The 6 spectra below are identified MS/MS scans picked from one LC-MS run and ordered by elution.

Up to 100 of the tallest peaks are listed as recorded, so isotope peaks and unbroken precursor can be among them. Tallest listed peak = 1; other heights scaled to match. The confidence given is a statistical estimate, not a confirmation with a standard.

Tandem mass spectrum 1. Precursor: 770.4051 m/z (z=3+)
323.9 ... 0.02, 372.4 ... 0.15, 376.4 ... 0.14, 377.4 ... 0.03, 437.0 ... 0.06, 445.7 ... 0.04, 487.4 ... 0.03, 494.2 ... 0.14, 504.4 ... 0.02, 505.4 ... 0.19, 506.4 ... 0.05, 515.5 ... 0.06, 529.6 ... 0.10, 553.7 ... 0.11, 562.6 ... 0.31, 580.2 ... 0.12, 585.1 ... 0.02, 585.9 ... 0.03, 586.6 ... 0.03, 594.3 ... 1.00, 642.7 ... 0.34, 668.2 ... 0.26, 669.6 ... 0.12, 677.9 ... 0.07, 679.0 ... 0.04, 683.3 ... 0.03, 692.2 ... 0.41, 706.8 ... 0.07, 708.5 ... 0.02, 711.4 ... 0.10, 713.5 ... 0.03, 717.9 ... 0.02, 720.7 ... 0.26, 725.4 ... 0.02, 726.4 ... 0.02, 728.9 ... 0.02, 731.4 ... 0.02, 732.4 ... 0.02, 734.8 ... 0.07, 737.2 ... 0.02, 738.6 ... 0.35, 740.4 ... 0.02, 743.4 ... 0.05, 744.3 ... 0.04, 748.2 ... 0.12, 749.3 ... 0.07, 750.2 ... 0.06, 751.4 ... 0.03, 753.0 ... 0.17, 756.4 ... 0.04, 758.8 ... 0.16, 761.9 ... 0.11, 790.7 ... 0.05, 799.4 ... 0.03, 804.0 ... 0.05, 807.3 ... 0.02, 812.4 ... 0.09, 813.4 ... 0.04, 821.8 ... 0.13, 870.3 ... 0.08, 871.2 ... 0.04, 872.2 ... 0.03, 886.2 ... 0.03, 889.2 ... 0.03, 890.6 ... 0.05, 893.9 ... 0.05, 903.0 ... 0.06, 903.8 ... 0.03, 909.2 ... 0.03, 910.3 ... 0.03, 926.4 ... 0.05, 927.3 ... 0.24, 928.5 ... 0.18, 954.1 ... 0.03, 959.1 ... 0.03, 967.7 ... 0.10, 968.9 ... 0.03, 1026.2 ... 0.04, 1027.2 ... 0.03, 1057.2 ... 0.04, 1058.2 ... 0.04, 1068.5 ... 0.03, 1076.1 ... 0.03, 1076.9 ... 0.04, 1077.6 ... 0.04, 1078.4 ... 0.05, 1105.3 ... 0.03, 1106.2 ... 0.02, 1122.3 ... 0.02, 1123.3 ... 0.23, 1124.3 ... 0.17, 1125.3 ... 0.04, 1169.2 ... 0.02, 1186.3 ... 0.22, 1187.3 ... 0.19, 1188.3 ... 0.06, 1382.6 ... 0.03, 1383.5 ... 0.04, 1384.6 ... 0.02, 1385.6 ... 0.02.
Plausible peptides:
- (tmt)-LREDENAEPVGTTYQ(deam)K(tmt) [0.98]
Ion assignments: {"372.4": "b4²⁺", "494.2": "b6²⁺", "505.4": "y2", "506.4": "y2+i", "529.6": "b7²⁺", "553.7": "y8-NH3²⁺ or y8-H2O²⁺", "562.6": "y8²⁺", "594.3": "b8²⁺", "642.7": "b9²⁺", "668.2": "y3", "692.2": "b10²⁺", "711.4": "b11-H2O²⁺", "720.7": "b11²⁺", "743.4": "b4", "761.9": "b12-H2O²⁺", "812.4": "b13-H2O²⁺", "821.8": "b13²⁺", "870.3": "y5", "871.2": "y5+i", "903.0": "b14²⁺", "927.3": "y6", "928.5": "y6+i", "967.7": "b15²⁺", "1123.3": "y8", "1124.3": "y8+i", "1186.3": "b8", "1187.3": "b8+i", "1382.6": "b10"}

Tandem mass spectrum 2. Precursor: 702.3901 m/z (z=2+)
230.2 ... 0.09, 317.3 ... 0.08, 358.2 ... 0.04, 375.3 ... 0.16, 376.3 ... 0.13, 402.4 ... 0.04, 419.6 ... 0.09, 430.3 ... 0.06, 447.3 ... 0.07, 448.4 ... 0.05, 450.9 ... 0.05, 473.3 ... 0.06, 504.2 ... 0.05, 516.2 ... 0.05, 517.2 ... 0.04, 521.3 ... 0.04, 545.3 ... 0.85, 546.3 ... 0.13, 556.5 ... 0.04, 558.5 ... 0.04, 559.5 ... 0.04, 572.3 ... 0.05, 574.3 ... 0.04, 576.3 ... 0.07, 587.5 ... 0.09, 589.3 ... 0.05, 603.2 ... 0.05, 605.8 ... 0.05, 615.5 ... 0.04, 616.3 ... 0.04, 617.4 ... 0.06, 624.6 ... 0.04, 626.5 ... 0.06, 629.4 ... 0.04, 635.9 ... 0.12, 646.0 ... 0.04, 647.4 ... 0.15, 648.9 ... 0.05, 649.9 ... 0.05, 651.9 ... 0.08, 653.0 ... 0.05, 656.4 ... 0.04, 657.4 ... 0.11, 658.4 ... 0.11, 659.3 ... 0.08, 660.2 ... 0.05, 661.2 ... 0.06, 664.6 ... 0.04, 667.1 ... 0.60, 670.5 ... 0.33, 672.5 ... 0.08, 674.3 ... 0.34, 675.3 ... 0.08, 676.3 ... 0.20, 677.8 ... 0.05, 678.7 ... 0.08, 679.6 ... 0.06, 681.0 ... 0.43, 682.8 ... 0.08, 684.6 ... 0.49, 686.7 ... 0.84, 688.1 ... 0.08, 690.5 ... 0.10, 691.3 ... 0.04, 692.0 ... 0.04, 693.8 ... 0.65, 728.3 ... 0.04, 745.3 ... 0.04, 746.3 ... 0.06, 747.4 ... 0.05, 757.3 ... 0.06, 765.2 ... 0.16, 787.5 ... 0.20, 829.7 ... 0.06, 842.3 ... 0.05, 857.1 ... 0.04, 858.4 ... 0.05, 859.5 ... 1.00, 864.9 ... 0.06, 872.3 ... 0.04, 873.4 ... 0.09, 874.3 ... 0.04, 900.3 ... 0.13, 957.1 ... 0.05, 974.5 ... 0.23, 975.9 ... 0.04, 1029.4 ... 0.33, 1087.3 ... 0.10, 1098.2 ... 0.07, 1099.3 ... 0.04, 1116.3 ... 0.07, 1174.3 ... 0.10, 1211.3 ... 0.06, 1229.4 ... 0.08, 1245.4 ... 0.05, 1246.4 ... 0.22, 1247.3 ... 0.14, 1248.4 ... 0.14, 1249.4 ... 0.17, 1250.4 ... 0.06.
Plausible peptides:
- (tmt)-SLN(deam)NQIESIR [0.99]
Ion assignments: {"317.3": "b1", "358.2": "y3-NH3", "375.3": "y3", "402.4": "a2", "430.3": "b2", "504.2": "y4", "545.3": "b3", "546.3": "b3+i", "617.4": "y5", "659.3": "b4", "693.8": "prec-H2O²⁺", "787.5": "b5", "859.5": "y7", "974.5": "y8", "1029.4": "b7"}

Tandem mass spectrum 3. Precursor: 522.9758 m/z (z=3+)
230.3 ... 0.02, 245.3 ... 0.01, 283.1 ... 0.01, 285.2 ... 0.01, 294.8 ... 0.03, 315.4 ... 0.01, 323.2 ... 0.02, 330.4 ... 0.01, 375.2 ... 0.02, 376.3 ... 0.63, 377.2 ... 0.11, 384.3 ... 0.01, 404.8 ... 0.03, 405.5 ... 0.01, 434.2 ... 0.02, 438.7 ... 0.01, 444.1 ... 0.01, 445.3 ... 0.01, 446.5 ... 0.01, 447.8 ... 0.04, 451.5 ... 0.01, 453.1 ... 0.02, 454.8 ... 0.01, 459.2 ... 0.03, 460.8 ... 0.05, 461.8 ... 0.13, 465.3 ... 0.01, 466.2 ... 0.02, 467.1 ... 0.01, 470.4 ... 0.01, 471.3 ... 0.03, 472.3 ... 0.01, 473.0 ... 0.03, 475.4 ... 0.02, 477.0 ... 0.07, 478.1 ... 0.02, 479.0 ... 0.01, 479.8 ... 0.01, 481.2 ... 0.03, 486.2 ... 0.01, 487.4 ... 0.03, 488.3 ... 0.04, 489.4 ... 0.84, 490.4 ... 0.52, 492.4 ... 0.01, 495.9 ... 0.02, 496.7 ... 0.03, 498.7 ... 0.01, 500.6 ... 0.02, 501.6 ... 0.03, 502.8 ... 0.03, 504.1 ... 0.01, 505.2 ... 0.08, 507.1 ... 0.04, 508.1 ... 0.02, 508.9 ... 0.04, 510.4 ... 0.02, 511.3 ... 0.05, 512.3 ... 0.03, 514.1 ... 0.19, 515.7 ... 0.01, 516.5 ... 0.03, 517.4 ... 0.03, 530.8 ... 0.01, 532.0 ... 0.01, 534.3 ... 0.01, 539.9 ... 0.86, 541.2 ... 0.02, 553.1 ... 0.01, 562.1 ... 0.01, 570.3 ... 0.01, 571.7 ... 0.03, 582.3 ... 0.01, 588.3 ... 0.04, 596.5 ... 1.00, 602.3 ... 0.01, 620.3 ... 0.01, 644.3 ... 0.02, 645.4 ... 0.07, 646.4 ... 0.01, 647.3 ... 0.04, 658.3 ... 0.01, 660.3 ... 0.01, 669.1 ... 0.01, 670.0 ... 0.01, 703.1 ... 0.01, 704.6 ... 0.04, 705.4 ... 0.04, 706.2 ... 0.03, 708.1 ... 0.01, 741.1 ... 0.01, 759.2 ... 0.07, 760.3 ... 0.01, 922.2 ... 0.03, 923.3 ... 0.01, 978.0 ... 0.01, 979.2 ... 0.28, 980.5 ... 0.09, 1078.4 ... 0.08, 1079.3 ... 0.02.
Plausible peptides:
- (tmt)-TIAQ(deam)DYGVLK(tmt) [0.85]
- anything else [0.15]
Ion assignments: {"294.8": "y3²⁺", "376.3": "y1", "377.2": "y1+i", "404.8": "y5²⁺", "461.8": "b6²⁺", "471.3": "y2-H2O", "472.3": "y2-H2O+i", "489.4": "y2", "539.9": "b8²⁺", "588.3": "y3", "596.5": "b9²⁺", "645.4": "y4", "646.4": "y4+i", "759.2": "b5", "760.3": "b5+i", "979.2": "b7", "1078.4": "b8", "1079.3": "b8+i"}

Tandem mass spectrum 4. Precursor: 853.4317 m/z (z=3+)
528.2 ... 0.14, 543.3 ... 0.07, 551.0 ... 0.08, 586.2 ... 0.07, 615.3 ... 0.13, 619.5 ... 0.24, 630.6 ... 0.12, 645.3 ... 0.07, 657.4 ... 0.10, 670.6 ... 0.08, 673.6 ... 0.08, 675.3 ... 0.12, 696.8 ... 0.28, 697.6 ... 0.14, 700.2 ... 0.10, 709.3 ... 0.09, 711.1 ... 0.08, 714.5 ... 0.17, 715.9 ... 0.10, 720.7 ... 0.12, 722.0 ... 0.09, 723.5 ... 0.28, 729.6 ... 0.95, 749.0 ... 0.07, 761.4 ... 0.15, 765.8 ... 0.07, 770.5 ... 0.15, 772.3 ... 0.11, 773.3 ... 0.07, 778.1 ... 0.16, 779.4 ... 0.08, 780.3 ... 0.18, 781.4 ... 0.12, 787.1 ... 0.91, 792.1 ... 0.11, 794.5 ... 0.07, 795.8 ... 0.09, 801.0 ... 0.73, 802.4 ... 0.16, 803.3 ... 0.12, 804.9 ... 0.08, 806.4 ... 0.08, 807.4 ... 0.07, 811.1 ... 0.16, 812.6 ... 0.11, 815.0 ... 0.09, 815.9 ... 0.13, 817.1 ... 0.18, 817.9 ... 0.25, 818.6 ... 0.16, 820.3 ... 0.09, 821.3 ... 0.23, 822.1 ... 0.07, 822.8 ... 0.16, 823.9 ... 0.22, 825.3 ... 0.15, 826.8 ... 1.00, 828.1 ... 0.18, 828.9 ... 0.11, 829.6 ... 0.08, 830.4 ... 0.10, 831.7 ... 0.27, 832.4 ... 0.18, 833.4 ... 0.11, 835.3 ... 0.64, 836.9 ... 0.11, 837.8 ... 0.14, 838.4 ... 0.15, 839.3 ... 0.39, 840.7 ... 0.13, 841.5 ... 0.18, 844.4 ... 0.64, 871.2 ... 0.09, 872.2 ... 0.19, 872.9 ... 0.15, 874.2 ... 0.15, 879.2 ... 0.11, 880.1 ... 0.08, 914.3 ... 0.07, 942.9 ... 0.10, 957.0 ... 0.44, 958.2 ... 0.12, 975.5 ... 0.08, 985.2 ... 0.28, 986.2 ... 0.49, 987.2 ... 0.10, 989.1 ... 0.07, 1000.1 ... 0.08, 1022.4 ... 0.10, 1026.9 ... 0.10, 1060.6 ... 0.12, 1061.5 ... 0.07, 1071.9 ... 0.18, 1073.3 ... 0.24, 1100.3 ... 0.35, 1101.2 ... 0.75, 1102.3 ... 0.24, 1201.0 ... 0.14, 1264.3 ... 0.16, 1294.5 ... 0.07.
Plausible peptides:
- (tmt)-NQALNTDN(deam)YGHDLASVQALQR [0.95]
Ion assignments: {"729.6": "b11²⁺ or y13²⁺", "787.1": "b12²⁺ or y14²⁺", "801.0": "y7", "844.4": "y15²⁺", "871.2": "b6", "872.2": "y8", "879.2": "b14²⁺", "986.2": "b7", "987.2": "b7+i", "1071.9": "b18²⁺", "1100.3": "y10", "1101.2": "b8", "1102.3": "b8+i", "1264.3": "b9", "1294.5": "y12"}

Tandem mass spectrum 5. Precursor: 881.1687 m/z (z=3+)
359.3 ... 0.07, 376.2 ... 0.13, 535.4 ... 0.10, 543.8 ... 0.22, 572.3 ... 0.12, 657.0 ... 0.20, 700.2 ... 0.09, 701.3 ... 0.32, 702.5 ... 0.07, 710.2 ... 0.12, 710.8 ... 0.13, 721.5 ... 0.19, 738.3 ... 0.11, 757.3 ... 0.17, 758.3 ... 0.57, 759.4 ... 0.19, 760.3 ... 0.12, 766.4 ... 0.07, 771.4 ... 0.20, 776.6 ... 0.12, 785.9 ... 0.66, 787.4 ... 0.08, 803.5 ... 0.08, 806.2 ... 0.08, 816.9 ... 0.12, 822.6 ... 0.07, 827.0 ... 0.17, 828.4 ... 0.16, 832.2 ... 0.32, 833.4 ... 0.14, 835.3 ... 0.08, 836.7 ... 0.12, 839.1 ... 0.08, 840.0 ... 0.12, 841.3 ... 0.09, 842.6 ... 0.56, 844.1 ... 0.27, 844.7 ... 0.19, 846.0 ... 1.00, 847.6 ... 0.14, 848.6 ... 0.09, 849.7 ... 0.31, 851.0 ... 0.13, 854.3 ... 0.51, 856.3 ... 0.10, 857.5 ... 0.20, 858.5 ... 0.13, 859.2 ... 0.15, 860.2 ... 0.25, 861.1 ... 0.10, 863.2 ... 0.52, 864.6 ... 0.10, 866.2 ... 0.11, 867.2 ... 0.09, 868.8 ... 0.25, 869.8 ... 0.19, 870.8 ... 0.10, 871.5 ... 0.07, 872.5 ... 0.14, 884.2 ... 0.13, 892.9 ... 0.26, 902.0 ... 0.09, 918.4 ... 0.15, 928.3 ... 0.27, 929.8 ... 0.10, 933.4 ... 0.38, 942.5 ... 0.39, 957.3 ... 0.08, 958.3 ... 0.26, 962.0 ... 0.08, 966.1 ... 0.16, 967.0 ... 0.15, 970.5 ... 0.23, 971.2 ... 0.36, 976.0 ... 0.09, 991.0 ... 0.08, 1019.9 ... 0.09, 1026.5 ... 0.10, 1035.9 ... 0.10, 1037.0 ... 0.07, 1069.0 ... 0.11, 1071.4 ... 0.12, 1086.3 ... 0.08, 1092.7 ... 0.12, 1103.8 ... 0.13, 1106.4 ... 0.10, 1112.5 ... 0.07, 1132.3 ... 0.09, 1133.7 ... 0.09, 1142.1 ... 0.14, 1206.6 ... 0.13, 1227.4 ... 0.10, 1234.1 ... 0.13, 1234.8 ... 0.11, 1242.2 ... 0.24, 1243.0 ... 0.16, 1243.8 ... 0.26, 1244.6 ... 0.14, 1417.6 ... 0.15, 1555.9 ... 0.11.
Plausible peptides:
- (tmt)-EAGELK(tmt)PEEEITVGPVQ(deam)K(tmt) [0.95]
Ion assignments: {"376.2": "y1", "543.8": "b6²⁺", "657.0": "b8²⁺ or y10-NH3²⁺", "701.3": "y4", "702.5": "y4+i", "758.3": "y5", "759.4": "y5+i", "785.9": "b10²⁺", "842.6": "b11²⁺", "857.5": "y6", "858.5": "y6+i", "892.9": "b12²⁺", "933.4": "b13-H2O²⁺", "942.5": "b13²⁺", "957.3": "y13²⁺", "958.3": "y7", "962.0": "b14-H2O²⁺", "971.2": "b14²⁺", "1069.0": "b16²⁺ or y15-H2O²⁺", "1071.4": "y8", "1106.4": "y16²⁺", "1142.1": "y17²⁺", "1555.9": "y12"}

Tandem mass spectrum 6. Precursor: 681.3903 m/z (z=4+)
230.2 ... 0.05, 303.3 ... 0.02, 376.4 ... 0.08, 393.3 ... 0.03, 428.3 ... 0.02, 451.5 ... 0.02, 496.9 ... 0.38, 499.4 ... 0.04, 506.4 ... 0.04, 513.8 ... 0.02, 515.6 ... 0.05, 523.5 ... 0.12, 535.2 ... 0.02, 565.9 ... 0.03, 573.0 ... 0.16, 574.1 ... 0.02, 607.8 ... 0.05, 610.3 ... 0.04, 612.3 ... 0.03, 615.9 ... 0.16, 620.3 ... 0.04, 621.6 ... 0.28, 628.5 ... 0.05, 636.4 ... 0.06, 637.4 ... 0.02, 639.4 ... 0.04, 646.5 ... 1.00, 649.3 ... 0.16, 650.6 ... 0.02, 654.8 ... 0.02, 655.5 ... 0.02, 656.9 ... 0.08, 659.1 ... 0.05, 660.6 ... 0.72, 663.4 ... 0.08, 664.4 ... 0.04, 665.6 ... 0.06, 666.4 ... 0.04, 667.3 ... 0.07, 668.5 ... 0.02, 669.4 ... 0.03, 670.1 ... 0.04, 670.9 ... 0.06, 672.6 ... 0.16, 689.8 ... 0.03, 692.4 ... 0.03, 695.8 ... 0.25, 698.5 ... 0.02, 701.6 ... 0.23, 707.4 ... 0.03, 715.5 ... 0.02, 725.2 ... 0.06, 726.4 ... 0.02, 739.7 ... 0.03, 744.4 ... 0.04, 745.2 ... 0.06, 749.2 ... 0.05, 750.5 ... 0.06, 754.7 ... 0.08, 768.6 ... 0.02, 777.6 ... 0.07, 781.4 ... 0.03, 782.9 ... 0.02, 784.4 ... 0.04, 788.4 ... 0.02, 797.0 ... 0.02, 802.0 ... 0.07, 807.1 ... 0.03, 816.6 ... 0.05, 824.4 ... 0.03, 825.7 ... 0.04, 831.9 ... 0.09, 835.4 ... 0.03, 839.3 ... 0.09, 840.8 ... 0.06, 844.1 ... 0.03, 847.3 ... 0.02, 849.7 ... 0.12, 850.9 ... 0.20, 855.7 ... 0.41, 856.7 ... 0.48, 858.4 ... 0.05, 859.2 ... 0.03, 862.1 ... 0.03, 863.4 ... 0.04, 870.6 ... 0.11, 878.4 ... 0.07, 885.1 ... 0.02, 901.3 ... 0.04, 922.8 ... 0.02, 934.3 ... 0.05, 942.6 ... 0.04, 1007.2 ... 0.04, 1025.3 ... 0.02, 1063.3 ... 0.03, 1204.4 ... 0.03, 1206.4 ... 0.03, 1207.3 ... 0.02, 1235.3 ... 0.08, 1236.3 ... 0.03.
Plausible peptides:
- (tmt)-YIDQEELN(deam)K(tmt)TK(tmt)PIWTR [0.98]
Ion assignments: {"393.3": "b1", "496.9": "y8³⁺", "506.4": "b2", "573.0": "y10³⁺", "615.9": "y11³⁺", "621.6": "b3", "672.6": "y5", "701.6": "y13³⁺", "754.7": "b13³⁺", "849.7": "y10-H2O²⁺"}

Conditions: Origin (species): Homo sapiens. The study tests whether modulating Wnt signalling (WNT3A, WNT4, WNT5A, WNT5B, WNT5A plus WNT5B, or the tankyrase inhibitor G007-LK) helps hiPSC-derived stage 7 insulin-producing cells mature toward adult human islets. Cells from three hiPSC lines at stages S6, S7 day 7, S7 day 14 and Wnt-modulated S7 cells, together with pooled adult human islets, were compared by TMT 11-plex global proteomics. Each LC-MS run is one basic-pH fraction of a multiplexed pool, so each run holds all conditions. Experimental condition: run type: fraction series; material: hiPSC-derived pancreatic endocrine cells and adult pancreatic islets (mixed in TMT pool); extract: basic pH reversed-phase peptide fraction. The proteins underwent trypsin digestion. Precursors were fragmented using CID; instrument: Orbitrap Fusion. Fragment tolerance: 0.5 m/z.